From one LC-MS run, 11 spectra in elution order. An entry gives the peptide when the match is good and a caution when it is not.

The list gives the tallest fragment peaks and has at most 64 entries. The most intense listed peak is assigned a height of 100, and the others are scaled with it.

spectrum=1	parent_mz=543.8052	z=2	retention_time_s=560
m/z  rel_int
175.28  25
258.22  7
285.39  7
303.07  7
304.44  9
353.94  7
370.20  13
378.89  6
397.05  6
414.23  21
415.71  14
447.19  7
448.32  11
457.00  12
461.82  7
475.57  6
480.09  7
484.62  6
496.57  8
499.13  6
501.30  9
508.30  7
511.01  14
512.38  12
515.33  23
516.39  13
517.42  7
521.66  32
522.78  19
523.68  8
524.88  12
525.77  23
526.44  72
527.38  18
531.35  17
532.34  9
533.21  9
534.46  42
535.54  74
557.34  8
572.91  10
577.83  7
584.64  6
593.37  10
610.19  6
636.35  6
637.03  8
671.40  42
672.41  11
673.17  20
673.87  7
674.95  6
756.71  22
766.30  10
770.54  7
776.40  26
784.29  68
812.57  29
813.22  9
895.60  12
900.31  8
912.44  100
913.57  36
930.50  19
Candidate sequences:
  GVTREQIQR, 0.95
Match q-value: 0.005; Order not fixed by the main ion series: G1-V2, E5-Q6
Matched peaks:
175.28 y1+
303.07 y2+
673.17 y5+
930.50 y7+
258.22 b3+
414.23 b4+
671.40 b6+
784.29 b7+
912.44 b8+
766.30 b7-H2O+
515.33 y8++ or a5+
534.46 prec-H2O++
672.41 b6+ iso1
913.57 b8+ iso1

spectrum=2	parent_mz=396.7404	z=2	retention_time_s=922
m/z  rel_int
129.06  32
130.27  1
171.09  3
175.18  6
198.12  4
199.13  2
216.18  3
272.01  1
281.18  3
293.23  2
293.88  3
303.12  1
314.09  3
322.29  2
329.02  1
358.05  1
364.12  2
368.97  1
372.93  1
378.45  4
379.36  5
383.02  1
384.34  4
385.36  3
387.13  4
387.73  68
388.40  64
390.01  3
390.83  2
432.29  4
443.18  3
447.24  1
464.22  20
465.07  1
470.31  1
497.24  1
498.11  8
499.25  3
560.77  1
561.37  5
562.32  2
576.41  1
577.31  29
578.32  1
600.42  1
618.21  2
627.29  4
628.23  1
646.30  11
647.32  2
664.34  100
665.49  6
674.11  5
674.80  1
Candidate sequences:
  KSIAAFR, 0.80
Matched peaks:
175.18 y1+
322.29 y2+
464.22 y4+
577.31 y5+
664.34 y6+
216.18 b2+
646.30 y6-H2O+
198.12 b2-H2O+
387.73 prec-H2O++
465.07 y4+ iso1
578.32 y5+ iso1
665.49 y6+ iso1

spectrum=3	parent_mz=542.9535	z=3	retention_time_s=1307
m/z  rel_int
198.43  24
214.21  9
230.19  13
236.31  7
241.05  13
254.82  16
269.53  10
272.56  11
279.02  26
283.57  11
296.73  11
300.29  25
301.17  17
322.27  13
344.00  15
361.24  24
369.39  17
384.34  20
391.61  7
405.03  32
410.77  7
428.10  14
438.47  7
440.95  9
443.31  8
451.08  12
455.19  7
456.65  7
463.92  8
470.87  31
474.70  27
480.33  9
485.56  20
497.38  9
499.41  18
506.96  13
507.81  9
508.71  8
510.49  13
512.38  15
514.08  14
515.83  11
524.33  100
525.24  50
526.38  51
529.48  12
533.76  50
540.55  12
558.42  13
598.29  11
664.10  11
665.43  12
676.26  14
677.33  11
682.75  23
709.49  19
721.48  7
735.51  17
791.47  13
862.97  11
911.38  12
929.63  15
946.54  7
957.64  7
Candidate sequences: not identified

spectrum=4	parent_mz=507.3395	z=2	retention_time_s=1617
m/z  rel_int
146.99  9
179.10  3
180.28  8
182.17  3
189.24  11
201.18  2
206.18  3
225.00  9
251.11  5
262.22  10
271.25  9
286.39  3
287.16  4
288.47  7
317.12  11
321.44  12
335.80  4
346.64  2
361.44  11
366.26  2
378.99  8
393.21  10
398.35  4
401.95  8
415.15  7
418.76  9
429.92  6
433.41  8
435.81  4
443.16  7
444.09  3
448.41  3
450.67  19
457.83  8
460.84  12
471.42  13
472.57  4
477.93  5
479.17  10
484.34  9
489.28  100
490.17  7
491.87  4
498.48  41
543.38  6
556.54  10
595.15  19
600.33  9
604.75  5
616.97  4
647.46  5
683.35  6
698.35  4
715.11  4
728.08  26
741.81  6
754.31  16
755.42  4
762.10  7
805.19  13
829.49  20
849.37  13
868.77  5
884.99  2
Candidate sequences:
  LATKGILGLK, 0.99
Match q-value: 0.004; Order not fixed by the main ion series: T3-K4
Matched peaks:
146.99 y1+
317.12 y3+
543.38 y5+
600.33 y6+
829.49 y8+
415.15 y8++
450.67 y9++
754.31 b8+
498.48 prec-H2O++
755.42 b8+ iso1

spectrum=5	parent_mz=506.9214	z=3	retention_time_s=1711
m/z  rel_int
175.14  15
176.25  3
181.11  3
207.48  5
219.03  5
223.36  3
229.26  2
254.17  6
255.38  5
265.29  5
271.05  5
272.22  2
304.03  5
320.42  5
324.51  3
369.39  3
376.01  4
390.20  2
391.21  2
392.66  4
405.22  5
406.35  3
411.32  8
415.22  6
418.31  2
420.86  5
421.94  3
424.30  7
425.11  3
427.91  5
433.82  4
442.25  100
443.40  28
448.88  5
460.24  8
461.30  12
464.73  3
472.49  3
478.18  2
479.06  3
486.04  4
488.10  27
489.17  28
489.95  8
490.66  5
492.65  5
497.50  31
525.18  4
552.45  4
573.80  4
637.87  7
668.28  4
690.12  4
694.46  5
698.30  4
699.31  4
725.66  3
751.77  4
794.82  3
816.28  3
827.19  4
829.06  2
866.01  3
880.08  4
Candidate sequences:
  MLQEHMIFTGSPK, 0.80
Matched peaks:
489.17 y5+
442.25 b7++

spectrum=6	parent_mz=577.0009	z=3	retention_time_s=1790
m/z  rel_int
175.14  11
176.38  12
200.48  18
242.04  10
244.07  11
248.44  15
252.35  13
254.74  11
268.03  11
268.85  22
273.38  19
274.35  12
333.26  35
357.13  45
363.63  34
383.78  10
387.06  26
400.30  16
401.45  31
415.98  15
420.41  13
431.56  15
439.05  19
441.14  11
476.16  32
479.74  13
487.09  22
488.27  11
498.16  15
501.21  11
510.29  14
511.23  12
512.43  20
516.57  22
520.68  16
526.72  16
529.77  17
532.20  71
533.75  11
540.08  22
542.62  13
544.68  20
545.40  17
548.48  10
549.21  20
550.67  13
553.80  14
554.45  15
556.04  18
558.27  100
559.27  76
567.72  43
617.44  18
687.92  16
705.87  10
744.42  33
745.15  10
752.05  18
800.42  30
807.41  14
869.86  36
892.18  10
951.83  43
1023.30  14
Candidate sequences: none found

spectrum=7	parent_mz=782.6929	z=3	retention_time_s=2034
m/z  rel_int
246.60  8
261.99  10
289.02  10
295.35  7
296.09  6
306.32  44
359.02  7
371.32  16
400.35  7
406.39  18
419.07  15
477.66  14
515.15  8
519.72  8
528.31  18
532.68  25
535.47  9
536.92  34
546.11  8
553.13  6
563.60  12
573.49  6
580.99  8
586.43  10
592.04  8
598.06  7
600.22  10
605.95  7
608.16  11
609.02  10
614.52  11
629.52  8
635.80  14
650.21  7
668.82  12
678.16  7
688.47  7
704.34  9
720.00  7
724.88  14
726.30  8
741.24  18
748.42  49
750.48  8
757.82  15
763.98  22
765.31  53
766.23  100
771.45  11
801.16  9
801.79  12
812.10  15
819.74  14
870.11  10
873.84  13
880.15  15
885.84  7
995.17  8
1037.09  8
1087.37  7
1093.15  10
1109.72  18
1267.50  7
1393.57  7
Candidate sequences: unknown

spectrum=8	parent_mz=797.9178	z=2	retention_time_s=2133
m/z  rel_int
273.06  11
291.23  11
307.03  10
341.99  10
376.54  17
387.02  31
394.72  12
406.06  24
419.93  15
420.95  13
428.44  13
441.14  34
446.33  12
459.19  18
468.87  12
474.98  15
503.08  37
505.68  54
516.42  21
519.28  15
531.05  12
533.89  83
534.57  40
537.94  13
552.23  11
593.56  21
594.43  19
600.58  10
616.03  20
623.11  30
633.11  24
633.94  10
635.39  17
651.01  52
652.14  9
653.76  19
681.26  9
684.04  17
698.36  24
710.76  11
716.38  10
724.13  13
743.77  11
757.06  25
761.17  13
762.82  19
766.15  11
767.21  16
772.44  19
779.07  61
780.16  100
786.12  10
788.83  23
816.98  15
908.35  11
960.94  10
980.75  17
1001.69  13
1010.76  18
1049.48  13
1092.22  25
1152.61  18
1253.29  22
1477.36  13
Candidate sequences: unidentified

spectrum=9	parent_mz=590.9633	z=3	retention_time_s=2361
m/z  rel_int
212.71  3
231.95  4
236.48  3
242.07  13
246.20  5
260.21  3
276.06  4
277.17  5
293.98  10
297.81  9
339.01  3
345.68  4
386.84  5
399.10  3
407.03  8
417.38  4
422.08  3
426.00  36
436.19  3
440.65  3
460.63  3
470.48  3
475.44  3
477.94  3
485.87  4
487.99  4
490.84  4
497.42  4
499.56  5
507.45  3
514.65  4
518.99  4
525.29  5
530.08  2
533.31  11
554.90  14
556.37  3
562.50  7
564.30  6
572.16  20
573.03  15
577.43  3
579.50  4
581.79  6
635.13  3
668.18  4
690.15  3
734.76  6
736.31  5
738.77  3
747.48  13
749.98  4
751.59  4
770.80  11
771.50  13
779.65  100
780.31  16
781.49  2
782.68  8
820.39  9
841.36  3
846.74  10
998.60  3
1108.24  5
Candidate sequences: unidentified

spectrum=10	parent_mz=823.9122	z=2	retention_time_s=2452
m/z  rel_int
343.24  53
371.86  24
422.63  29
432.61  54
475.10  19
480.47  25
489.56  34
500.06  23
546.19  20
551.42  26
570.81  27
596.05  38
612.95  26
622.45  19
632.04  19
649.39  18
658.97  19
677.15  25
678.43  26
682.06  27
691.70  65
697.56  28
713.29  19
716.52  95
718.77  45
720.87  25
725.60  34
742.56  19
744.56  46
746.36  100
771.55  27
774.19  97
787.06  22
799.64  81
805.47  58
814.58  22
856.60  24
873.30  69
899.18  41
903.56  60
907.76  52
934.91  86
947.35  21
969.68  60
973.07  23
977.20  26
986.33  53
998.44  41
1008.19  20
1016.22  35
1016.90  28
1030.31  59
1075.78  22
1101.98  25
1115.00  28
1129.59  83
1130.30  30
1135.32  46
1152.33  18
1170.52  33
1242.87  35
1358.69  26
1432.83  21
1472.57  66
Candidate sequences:
  EDC[+57.0215]LILEDSLNGIR, 0.95
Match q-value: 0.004; Order not fixed by the main ion series: E1-C3, D8-I13
Matched peaks:
774.19 y7+
903.56 y8+
1016.22 y9+
1129.59 y10+
1242.87 y11+
873.30 b7+
1472.57 b13+
500.06 b4-H2O+
1170.52 b10-H2O+

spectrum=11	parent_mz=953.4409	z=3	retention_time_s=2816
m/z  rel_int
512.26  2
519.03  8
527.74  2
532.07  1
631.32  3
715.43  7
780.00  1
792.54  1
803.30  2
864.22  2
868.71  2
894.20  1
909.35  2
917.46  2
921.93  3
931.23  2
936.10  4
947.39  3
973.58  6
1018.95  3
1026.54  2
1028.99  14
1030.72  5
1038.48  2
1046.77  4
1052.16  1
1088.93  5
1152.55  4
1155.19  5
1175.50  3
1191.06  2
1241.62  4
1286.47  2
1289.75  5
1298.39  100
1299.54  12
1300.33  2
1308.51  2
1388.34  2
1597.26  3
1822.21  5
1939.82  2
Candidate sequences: unidentified

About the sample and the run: Taxonomy: Trichococcus patagoniensis. Proteins were cut into peptides with trypsin. Precursors were fragmented using CID; instrument: LTQ Orbitrap. Fragment tolerance: 0.5 m/z.